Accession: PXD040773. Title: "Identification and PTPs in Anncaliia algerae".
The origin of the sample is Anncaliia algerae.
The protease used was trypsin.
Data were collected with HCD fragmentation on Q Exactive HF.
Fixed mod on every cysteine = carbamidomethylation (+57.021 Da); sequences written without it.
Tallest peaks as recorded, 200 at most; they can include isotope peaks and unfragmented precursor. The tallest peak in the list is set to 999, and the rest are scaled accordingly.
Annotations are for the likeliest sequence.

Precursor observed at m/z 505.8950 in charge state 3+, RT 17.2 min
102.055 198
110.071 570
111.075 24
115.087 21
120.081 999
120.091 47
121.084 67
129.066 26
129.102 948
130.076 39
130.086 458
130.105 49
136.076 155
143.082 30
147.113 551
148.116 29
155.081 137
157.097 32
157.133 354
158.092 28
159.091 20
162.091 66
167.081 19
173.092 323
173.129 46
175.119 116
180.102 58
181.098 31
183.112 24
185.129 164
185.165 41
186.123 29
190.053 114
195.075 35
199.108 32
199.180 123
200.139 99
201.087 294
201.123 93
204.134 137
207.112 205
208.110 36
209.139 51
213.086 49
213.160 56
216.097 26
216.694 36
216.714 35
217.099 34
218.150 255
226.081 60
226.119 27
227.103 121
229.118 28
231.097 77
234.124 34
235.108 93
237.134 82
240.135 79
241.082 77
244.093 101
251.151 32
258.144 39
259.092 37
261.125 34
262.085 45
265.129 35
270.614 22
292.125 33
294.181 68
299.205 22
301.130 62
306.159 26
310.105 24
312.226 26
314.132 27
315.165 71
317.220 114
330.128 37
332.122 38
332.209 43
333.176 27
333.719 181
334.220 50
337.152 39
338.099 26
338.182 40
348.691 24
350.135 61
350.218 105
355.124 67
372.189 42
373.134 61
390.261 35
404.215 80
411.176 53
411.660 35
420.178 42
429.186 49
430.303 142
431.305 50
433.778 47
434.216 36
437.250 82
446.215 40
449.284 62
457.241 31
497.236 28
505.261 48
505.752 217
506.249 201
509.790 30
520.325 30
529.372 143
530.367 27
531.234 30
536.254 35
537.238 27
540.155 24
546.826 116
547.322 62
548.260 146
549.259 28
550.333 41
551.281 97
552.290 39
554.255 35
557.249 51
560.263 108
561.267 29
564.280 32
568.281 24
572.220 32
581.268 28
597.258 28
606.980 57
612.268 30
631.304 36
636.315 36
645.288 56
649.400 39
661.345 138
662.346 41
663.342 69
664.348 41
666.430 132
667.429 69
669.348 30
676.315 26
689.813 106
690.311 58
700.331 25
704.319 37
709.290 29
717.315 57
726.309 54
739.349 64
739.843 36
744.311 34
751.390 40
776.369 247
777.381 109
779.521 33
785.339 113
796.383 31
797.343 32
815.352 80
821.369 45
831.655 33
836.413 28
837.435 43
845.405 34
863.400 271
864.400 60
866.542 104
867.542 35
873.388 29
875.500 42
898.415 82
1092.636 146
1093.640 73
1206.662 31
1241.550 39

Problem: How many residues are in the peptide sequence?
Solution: A total of 12 residues.

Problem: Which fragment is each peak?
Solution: 102.055 is immonium E, 110.071 is immonium H, 111.075 is immonium H isotope, 120.081 is immonium F, 121.084 is immonium F isotope, 129.102 is y(1)-H2O+, 130.086 is y(1)-NH3+, 130.105 is y(1)-H2O+ isotope, 136.076 is immonium Y, 147.113 is y(1)+, 148.116 is y(1)+ isotope, 186.123 is y(2)-H2O+, 204.134 is y(2)+, 270.614 is b(4)-NH3++, 301.130 is b(2)+, 315.165 is y(3)-H2O+, 333.176 is y(3)+, 404.215 is y(4)+, 411.176 is b(3)-H2O+, 429.186 is b(3)+, 551.281 is y(5)+, 557.249 is b(4)+, 689.813 is y(11)++, 690.311 is y(11)++ isotope

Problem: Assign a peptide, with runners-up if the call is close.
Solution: HYQQM[Oxidation]NFFAEGK [99%]

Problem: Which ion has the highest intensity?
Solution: m/z: 120.081 | Ion: immonium F | Description: the immonium ion of phenylalanine

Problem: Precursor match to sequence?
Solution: The calculated value is m/z 505.8944, and the resulting error is +1.3 ppm.

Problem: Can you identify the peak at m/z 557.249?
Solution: The m/z 557.249 peak is b(4)+, meaning the first 4 residues (HYQQ), charge 1+.

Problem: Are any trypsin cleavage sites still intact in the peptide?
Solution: No site was missed.